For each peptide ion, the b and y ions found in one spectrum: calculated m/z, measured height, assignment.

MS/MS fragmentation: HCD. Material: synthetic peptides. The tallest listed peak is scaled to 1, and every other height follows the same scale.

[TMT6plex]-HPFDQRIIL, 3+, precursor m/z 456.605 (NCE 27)
132.10 <0.090> y1
184.12 <0.070> b1^2
232.64 <0.010> b2^2
245.19 <0.050> y2
306.18 <0.050> b3^2
363.69 <0.170> b4^2
367.23 <1.000> b1
427.72 <0.010> b5^2
464.28 <0.010> b2
501.29 <0.610> y8^2
505.77 <0.120> b6^2
514.37 <0.030> y4
562.31 <0.210> b7^2
618.86 <0.240> b8^2
642.43 <0.190> y5
726.38 <0.030> b4
757.46 <0.340> y6
904.53 <0.120> y7
1001.58 <0.020> y8

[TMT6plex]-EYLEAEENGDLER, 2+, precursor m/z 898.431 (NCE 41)
175.12 <1.000> y1
304.16 <0.090> y2
359.21 <0.900> b1
417.25 <0.870> y3
522.28 <0.640> b2
532.27 <0.050> y4
589.29 <0.130> y5
635.36 <0.340> b3
703.34 <0.190> y6
764.40 <0.590> b4
832.38 <0.160> y7
835.44 <0.240> b5
961.42 <0.050> y8
964.48 <0.200> b6
1032.46 <0.180> y9
1093.53 <0.070> b7
1161.50 <0.070> y10
1274.59 <0.070> y11
1379.62 <0.070> b10
1437.65 <0.090> y12

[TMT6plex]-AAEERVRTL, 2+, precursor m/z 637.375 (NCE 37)
233.15 <0.080> y2
301.21 <0.250> b1
387.24 <0.150> y6^2
389.25 <0.100> y3
393.72 <0.090> b5^2
488.32 <0.170> y4
501.29 <0.650> b3
521.30 <1.000> b7^2
571.83 <0.470> b8^2
630.33 <0.440> b4
644.42 <0.340> y5
773.46 <0.290> y6
786.43 <0.160> b5
885.50 <0.130> b6
973.54 <0.120> y8

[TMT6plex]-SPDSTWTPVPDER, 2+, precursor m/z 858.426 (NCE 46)
175.12 <0.620> y1
304.16 <1.000> y2
317.20 <0.380> b1
419.19 <0.020> y3
516.24 <0.110> y4
529.28 <0.350> b3
615.31 <0.020> y5
616.31 <0.130> b4
712.36 <0.090> y6
717.36 <0.170> b5
813.41 <0.030> y7
903.44 <0.040> b6
999.49 <0.010> y8
1004.49 <0.020> b7
1187.57 <0.030> y10

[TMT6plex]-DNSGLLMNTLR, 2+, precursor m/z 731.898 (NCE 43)
175.12 <0.780> y1
288.20 <0.170> y2
345.20 <0.420> b1
389.25 <0.090> y3
459.24 <0.140> b2
503.29 <0.090> y4
546.27 <0.120> b3
603.29 <0.570> b4
634.33 <0.080> y5
716.38 <1.000> b5
747.42 <0.070> y6
829.46 <0.600> b6
860.50 <0.040> y7
917.52 <0.110> y8
960.50 <0.150> b7
1004.56 <0.090> y9
1074.55 <0.160> b8
1118.60 <0.320> y10

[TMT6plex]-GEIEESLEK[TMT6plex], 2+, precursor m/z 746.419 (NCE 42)
287.19 <0.240> b1
376.28 <0.500> y1
416.23 <1.000> b2
505.32 <0.230> y2
529.32 <0.310> b3
618.40 <0.110> y3
658.36 <0.410> b4
705.43 <0.190> y4
787.40 <0.360> b5
834.48 <0.090> y5
874.44 <0.290> b6
963.52 <0.080> y6
987.52 <0.090> b7
1076.60 <0.040> y7
1116.56 <0.100> b8

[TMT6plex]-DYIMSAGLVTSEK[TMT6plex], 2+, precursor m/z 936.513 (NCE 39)
345.20 <0.850> b1
376.28 <0.600> y1
505.32 <0.190> y2
508.26 <1.000> b2
592.35 <0.330> y3
621.34 <0.740> b3
693.40 <0.560> y4
752.39 <0.440> b4
792.47 <0.280> y5
839.42 <0.340> b5
905.55 <0.140> y6
910.45 <0.170> b6
962.57 <0.340> y7
967.48 <0.370> b7
1033.61 <0.140> y8
1080.56 <0.230> b8
1120.64 <0.230> y9
1179.63 <0.130> b9
1251.68 <0.220> y10
1280.68 <0.030> b10
1364.77 <0.060> y11
1527.83 <0.040> y12

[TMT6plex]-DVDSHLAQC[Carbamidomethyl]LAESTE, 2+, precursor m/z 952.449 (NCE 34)
148.06 <0.052> y1
249.11 <0.094> y2
336.14 <0.031> y3
345.20 <0.094> b1
444.27 <0.062> b2
465.18 <0.010> y4
484.26 <0.886> b7^2
536.22 <0.010> y5
548.29 <1.000> b8^2
559.29 <0.500> b3
628.30 <0.927> b9^2
646.32 <0.302> b4
673.31 <0.010> y12^2
684.84 <0.302> b10^2
720.36 <0.260> b11^2
783.38 <0.542> b5
784.88 <0.156> b12^2
828.40 <0.021> b13^2
896.47 <0.323> b6
967.50 <0.240> b7
1095.56 <0.104> b8
1255.59 <0.021> b9
1368.68 <0.010> b10
1439.72 <0.010> b11

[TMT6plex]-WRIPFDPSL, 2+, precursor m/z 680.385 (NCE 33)
316.19 <0.050> y3
522.80 <1.000> b6^2
571.32 <0.020> b7^2
614.84 <0.030> b8^2
675.33 <0.010> y6
1044.58 <0.030> b6